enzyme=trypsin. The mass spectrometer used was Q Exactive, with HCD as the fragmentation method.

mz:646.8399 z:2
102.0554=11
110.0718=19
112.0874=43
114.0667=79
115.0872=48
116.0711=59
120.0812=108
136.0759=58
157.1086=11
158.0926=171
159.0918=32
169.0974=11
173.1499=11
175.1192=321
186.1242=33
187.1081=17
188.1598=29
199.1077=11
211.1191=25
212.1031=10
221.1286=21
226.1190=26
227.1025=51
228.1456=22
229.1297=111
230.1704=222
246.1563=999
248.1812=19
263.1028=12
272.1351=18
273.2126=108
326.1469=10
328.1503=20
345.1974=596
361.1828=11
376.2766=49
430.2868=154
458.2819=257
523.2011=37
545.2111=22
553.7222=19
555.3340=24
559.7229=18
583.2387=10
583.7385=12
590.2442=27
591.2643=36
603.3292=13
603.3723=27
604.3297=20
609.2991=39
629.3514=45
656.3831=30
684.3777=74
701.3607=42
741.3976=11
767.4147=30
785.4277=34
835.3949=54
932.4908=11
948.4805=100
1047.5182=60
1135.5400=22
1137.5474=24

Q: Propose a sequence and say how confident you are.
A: [TMT6plex]-DLPETFDAR
Confidence in the match: 0.99
Alternative assignments: none

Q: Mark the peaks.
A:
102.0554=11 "Imm-E"
110.0718=19 "?"
112.0874=43 "Imm-R-NH3"
114.0667=79 "?"
115.0872=48 "?"
116.0711=59 "?"
120.0812=108 "Imm-F"
136.0759=58 "?"
157.1086=11 "y1-H2O"
158.0926=171 "y1-NH3"
159.0918=32 "?"
169.0974=11 "?"
173.1499=11 "?"
175.1192=321 "y1"
186.1242=33 "?"
187.1081=17 "?"
188.1598=29 "?"
199.1077=11 "int. PE-CO"
211.1191=25 "?"
212.1031=10 "?"
221.1286=21 "?"
226.1190=26 "?"
227.1025=51 "int. PE"
228.1456=22 "y2-H2O"
229.1297=111 "y2-NH3"
230.1704=222 "cleaved tag"
246.1563=999 "y2"
248.1812=19 "?"
263.1028=12 "int. FD"
272.1351=18 "?"
273.2126=108 "?"
326.1469=10 "?"
328.1503=20 "int. PET"
345.1974=596 "b1"
361.1828=11 "y3"
376.2766=49 "?"
430.2868=154 "a2"
458.2819=257 "b2"
523.2011=37 "?"
545.2111=22 "?"
553.7222=19 "?"
555.3340=24 "b3"
559.7229=18 "?"
583.2387=10 "?"
583.7385=12 "?"
590.2442=27 "int. PETFD"
591.2643=36 "?"
603.3292=13 "?"
603.3723=27 "?"
604.3297=20 "?"
609.2991=39 "y5"
629.3514=45 "?"
656.3831=30 "a4"
684.3777=74 "b4"
701.3607=42 "?"
741.3976=11 "?"
767.4147=30 "b5-H2O"
785.4277=34 "b5"
835.3949=54 "y7"
932.4908=11 "b6"
948.4805=100 "y8"
1047.5182=60 "b7"
1135.5400=22 "?"
1137.5474=24 "?"